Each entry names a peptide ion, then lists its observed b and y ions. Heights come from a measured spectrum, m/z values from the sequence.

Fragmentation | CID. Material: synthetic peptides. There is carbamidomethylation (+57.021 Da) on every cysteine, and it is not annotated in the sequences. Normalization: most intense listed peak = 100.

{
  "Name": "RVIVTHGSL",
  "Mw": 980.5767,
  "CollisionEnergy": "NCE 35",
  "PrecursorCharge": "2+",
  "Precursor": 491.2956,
  "mz": [219.134, 276.155, 353.722, 369.261, 382.232, 413.214, 425.748, 468.329, 514.262, 569.377, 613.330, 706.436, 763.457],
  "relInt": [1, 3, 38, 6, 66, 11, 100, 23, 8, 30, 3, 24, 2],
  "annotation": ["y2", "y3", "b6(2+)", "b3", "b7(2+)", "y4", "b8(2+)", "b4", "y5", "b5", "y6", "b6", "b7"]
}

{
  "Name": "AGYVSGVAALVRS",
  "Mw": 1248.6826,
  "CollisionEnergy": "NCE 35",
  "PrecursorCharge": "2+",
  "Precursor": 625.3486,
  "mz": [262.151, 292.129, 361.219, 391.198, 474.303, 478.230, 479.788, 535.251, 545.341, 561.319, 572.827, 589.830, 616.378, 634.320, 705.357, 715.446, 772.468, 776.394, 859.500, 889.478, 958.568, 988.546],
  "relInt": [13, 7, 16, 7, 16, 8, 2, 5, 19, 4, 100, 3, 18, 9, 13, 6, 18, 12, 31, 15, 6, 21],
  "annotation": ["y2", "b3", "y3", "b4", "y4", "b5", "y10(2+)", "b6", "y5", "y11(2+)", "b12(2+)", "y12(2+)", "y6", "b7", "b8", "y7", "y8", "b9", "y9", "b10", "y10", "b11"]
}

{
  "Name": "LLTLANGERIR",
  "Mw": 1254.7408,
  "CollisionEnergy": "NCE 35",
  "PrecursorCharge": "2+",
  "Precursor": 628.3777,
  "mz": [227.175, 288.203, 315.688, 328.223, 372.709, 408.228, 441.307, 444.304, 464.770, 484.780, 512.344, 515.294, 541.322, 571.836, 573.347, 683.409, 744.411, 812.451, 815.448, 928.532, 968.552, 1029.580, 1081.636],
  "relInt": [17, 17, 4, 46, 8, 17, 8, 62, 12, 17, 12, 100, 21, 46, 8, 8, 25, 12, 54, 58, 33, 25, 62],
  "annotation": ["b2", "y2", "y5(2+)", "b3", "y6(2+)", "y7(2+)", "b4", "y3", "y8(2+)", "b9(2+)", "b5", "y9(2+)", "b10(2+)", "y10(2+)", "y4", "b7", "y6", "b8", "y7", "y8", "b9", "y9", "b10"]
}